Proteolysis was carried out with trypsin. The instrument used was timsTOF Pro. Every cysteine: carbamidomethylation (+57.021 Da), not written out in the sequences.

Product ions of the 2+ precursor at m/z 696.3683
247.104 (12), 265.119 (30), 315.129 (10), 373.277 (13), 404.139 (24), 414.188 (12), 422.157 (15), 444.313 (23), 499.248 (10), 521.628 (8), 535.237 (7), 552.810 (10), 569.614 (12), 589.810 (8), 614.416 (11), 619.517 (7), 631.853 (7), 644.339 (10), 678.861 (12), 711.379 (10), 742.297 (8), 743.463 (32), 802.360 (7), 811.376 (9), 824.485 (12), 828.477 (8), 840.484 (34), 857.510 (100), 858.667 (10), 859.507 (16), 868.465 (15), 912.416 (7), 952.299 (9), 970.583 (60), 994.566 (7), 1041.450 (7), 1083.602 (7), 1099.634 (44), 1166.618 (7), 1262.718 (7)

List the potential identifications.
EYEINEAVALLK
Confidence: 99%

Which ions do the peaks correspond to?
- 857.510: y8+
- 970.583: y9+
- 1099.634: y10+
- 840.484: y8-NH3+
- 743.463: y7+
- 265.119: a2+
- 404.139: b3-H2O+
- 444.313: y4+
- 422.157: b3+
- 373.277: y3+
- 614.416: y6+
- 315.129: NEA internal
- 535.237: b4+
- 1262.718: y11+
- 631.853: y11++

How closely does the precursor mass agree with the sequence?
Using the theoretical m/z of 696.3745, one obtains an error of -8.9 ppm.

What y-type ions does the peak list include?
y3, y4, y6, y7, y8, y9, y10 and y11.

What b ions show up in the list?
b3 and b4.